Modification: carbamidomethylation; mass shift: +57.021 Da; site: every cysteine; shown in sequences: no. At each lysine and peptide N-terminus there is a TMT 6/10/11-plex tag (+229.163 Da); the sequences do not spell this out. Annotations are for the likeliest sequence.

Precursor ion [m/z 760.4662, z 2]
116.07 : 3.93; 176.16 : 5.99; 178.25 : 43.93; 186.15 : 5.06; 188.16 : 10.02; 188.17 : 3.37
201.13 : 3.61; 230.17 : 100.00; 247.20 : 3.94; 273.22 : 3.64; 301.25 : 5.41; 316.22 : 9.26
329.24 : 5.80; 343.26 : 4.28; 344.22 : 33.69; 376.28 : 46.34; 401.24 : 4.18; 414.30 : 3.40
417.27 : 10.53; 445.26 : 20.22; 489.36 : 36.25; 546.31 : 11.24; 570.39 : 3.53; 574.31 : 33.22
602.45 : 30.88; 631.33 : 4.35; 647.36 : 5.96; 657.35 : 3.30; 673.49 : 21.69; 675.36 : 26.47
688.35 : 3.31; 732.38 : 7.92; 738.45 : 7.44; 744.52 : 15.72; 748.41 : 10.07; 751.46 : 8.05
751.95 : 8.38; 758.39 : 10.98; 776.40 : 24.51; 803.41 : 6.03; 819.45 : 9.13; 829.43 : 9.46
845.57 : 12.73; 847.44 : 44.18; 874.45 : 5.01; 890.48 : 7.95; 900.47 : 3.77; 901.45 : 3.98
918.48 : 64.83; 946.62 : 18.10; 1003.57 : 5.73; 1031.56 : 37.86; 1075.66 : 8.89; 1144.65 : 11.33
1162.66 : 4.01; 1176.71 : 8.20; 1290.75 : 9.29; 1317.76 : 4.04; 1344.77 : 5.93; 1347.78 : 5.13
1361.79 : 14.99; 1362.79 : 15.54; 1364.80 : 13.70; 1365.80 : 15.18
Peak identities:
whole tag 230.17
a1 316.22
b1 344.22
y1 376.28
a2 417.27
b2 445.26
y2 489.36
a3 546.31
b3 574.31
y3 602.45
a4 647.36
b4-H2O 657.35
y4 673.49
b4 675.36
y5 744.52
a5 748.41
parent-H2O^2 751.46
parent-NH3^2 751.95
b5-H2O 758.39
b5 776.40
a6 819.45
b6-H2O 829.43
y6 845.57
b6 847.44
a7 890.48
b7-H2O 900.47
b7-NH3 901.45
b7 918.48
y7 946.62
a8 1003.57
b8 1031.56
y8 1075.66
b9 1144.65
y9 1176.71
Likeliest peptide: NTETTAALLK
Match probability: 0.99
Modified residues: only the fixed ones
Calculated monoisotopic mass: 1518.9023 Da
Bonds covered: 9 of 9
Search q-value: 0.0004
Protein: Molybdenum ABC transporter, periplasmic molybdate-binding protein (Dhaf_2226, B8FSP8)
Residues: 236-245
Observed mass: 1518.918 Da

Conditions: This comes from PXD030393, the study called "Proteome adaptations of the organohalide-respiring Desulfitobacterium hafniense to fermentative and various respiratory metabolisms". This sample is of Desulfitobacterium hafniense DCB-2 origin. Conditions of this sample: strain: DCB-2; material: cells; extract: OFF-Gel peptide fraction; fraction: 06. Proteins were cut into peptides with trypsin. Note that the data were acquired on Orbitrap Fusion Lumos with HCD fragmentation.